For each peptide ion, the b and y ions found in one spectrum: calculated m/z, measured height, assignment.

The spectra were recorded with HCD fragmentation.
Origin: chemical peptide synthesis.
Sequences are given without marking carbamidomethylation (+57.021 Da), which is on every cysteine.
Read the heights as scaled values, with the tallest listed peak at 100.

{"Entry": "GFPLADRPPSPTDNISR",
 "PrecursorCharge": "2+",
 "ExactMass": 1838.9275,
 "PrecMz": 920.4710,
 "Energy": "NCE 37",
 "mzs": [489.278, 1083.543, 620.326, 175.119, 757.399, 1351.664, 302.150, 542.275, 986.490, 802.405, 818.426, 262.151, 889.437, 205.097, 1465.707, 375.235, 604.305, 486.271, 1038.537, 677.839, 415.234, 493.749, 601.298, 1665.823, 705.353, 891.960, 733.357],
 "intensities": [100, 80, 78, 42, 36, 34, 22, 18, 18, 12, 10, 9, 8, 7, 7, 6, 5, 4, 4, 3, 3, 2, 2, 2, 2, 2, 2],
 "annotation": ["y4", "y10", "y11++", "y1", "b7", "b13", "b3", "y10++", "y9", "y7", "y15++", "y2", "y8", "b2", "b14", "y3", "y5", "b5", "b10", "y12++", "b4", "y9++", "b6", "b16", "y6", "y16++", "b14++"]}

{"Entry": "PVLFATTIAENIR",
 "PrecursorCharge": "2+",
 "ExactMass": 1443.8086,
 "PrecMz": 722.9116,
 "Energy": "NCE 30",
 "mzs": [197.128, 988.542, 1135.611, 917.505, 310.213, 1248.695, 816.457, 602.326, 175.119, 1347.763],
 "intensities": [100, 100, 98, 90, 62, 61, 43, 31, 28, 26],
 "annotation": ["b2", "y9", "y10", "y8", "b3", "y11", "y7", "y5", "y1", "y12"]}

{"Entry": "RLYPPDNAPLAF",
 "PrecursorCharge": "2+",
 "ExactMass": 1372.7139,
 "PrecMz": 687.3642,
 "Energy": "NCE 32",
 "mzs": [927.468, 464.238, 433.256, 856.431, 166.086, 742.388, 512.764, 447.260, 1137.605, 237.123, 941.473, 428.719, 530.309, 270.192, 1208.642, 569.306, 604.825, 350.207, 518.297],
 "intensities": [100, 41, 35, 27, 26, 21, 16, 16, 15, 15, 12, 12, 4, 4, 4, 4, 4, 2, 1],
 "annotation": ["b8", "b8++", "b3", "b7", "y1", "b6", "b9++", "y4", "b10", "y2", "y9", "b7++", "b4", "b2", "b11", "b10++", "b11++", "y3", "y5"]}

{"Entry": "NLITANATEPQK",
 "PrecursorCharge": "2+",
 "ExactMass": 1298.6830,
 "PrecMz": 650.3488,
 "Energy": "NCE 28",
 "mzs": [959.479, 228.134, 1072.563, 341.218, 147.113, 372.224, 787.394, 858.432, 673.352, 602.314],
 "intensities": [100, 70, 47, 43, 37, 36, 36, 28, 10, 9],
 "annotation": ["y9", "b2", "y10", "b3", "y1", "y3", "y7", "y8", "y6", "y5"]}

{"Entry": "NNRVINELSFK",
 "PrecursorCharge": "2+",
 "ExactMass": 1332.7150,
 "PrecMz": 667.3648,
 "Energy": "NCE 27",
 "mzs": [1040.548, 381.213, 294.181, 840.432, 147.113, 953.516, 1187.617, 494.297, 597.347, 850.467, 737.383, 623.340, 520.778, 949.535, 420.720, 385.194, 229.093, 484.263, 553.322, 477.262],
 "intensities": [100, 76, 75, 70, 67, 67, 53, 46, 24, 17, 17, 16, 16, 14, 13, 12, 10, 10, 9, 8],
 "annotation": ["b9", "y3", "y2", "b7", "y1", "b8", "b10", "y4", "b5", "y7", "y6", "y5", "b9++", "y8", "b7++", "b3", "b2", "b4", "y9++", "b8++"]}

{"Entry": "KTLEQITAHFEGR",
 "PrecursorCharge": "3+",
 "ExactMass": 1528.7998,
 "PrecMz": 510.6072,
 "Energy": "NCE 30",
 "mzs": [701.360, 508.251, 650.836, 817.395, 323.159, 645.310, 594.294, 716.347, 232.140, 529.773, 361.183, 930.479, 409.201, 511.785, 465.743, 358.677, 885.504, 600.335, 1058.538, 230.150, 713.419, 175.119, 1187.580, 407.737, 814.467, 649.841, 300.671, 343.234],
 "intensities": [100, 74, 70, 57, 47, 45, 39, 35, 25, 22, 19, 17, 14, 14, 13, 13, 12, 12, 9, 9, 8, 7, 5, 5, 4, 3, 2, 2],
 "annotation": ["y12++", "y4", "y11++", "y7", "y5++", "y5", "y10++", "y6", "y2", "y9++", "y3", "y8", "y7++", "b9++", "y8++", "y6++", "b8", "b5", "y9", "b2", "b6", "y1", "y10", "b7++", "b7", "b11++", "b5++", "b3"]}

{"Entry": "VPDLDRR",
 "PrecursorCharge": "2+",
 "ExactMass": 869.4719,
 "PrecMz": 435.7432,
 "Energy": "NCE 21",
 "mzs": [540.266, 331.220, 386.209, 280.169, 337.683, 175.119, 312.155, 696.367, 674.358, 197.128, 559.331, 771.411, 425.239, 446.247],
 "intensities": [100, 99, 95, 49, 39, 16, 9, 8, 8, 6, 6, 4, 3, 2],
 "annotation": ["b5", "y2", "y6++", "y4++", "y5++", "y1", "b3", "b6", "y5", "b2", "y4", "y6", "b4", "y3"]}

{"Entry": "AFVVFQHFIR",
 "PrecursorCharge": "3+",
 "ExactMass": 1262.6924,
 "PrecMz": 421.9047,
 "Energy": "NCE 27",
 "mzs": [473.767, 424.232, 523.301, 847.457, 572.330, 219.113, 700.389, 435.271, 286.669, 175.119, 946.526, 288.203, 350.698, 596.835, 318.181, 417.250, 415.221, 1045.594],
 "intensities": [100, 97, 82, 77, 65, 60, 43, 25, 16, 15, 13, 10, 9, 8, 7, 1, 1, 1],
 "annotation": ["y7++", "y6++", "y8++", "y6", "y4", "b2", "y5", "y3", "y4++", "y1", "y7", "y2", "y5++", "y9++", "b3", "b4", "b7++", "y8"]}

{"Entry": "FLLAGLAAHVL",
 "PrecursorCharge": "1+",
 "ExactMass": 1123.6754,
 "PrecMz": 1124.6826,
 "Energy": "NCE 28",
 "mzs": [993.588, 894.520, 368.229, 757.461, 510.303, 439.266, 680.409, 686.424, 615.386, 864.530, 751.446, 502.302, 623.388, 445.281],
 "intensities": [100, 73, 29, 19, 14, 13, 11, 11, 7, 7, 6, 6, 2, 2],
 "annotation": ["b10", "b9", "y3", "b8", "y5", "y4", "y7", "b7", "b6", "y9", "y8", "b5", "y6", "b4"]}

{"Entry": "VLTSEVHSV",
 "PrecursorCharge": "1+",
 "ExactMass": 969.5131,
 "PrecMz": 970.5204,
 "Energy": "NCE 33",
 "mzs": [342.177, 530.282, 766.409, 871.452, 853.441, 213.160],
 "intensities": [100, 28, 24, 20, 16, 11],
 "annotation": ["y3", "b5", "b7", "y8", "b8", "b2"]}

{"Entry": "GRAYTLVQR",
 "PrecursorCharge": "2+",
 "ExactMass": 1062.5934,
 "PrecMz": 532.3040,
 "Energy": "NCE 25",
 "mzs": [175.119, 850.478, 214.130, 889.489, 761.430, 616.378, 662.362, 779.441, 303.178, 515.330, 285.167, 402.246, 381.219, 503.793, 549.278, 445.248, 448.230, 331.685],
 "intensities": [100, 54, 50, 49, 42, 24, 22, 18, 14, 13, 12, 9, 6, 5, 5, 5, 3, 3],
 "annotation": ["y1", "y7", "b2", "b8", "b7", "y5", "b6", "y6", "y2", "y4", "b3", "y3", "b7++", "y8++", "b5", "b8++", "b4", "b6++"]}

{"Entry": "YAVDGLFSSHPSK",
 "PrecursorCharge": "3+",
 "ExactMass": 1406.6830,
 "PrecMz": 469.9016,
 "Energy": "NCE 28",
 "mzs": [235.108, 789.389, 642.321, 537.764, 587.299, 331.198, 147.113, 622.817, 480.251, 395.198, 959.495, 1074.521, 902.473, 766.377, 451.740],
 "intensities": [100, 97, 85, 64, 61, 60, 44, 43, 38, 24, 20, 16, 12, 12, 8],
 "annotation": ["b2", "y7", "y6", "y10++", "y11++", "y3", "y1", "y12++", "y9++", "y7++", "y9", "y10", "y8", "b7", "y8++"]}

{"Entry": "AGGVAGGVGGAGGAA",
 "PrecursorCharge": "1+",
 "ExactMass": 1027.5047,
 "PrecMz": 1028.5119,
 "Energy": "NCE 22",
 "mzs": [939.464, 569.304, 754.384, 673.326, 811.406, 460.215, 868.427, 616.305, 683.347, 626.326, 559.283, 470.236, 957.475],
 "intensities": [100, 62, 61, 58, 44, 38, 26, 23, 22, 20, 14, 11, 9],
 "annotation": ["b14", "b8", "b11", "y10", "b12", "y7", "b13", "y9", "b10", "b9", "y8", "b7", "y14"]}

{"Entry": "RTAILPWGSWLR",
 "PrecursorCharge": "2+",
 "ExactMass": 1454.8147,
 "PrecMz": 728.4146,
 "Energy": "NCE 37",
 "mzs": [175.119, 901.468, 555.361, 1299.721, 982.547, 1014.552, 1198.673, 442.277, 1168.626, 895.515, 1281.710, 1127.636, 804.415, 618.336, 838.493, 329.193, 288.203, 326.711, 451.238, 258.156, 448.261, 474.282, 561.314, 652.414, 491.777, 419.750],
 "intensities": [100, 93, 63, 38, 37, 31, 27, 17, 15, 14, 14, 14, 10, 9, 8, 8, 8, 7, 6, 5, 5, 5, 4, 3, 2, 1],
 "annotation": ["y1", "y7", "b5", "y11", "b9", "y8", "y10", "b4", "b10", "b8", "b11", "y9", "y6", "y5", "b7", "b3", "y2", "b6++", "y7++", "b2", "b8++", "y3", "y4", "b6", "b9++", "b7++"]}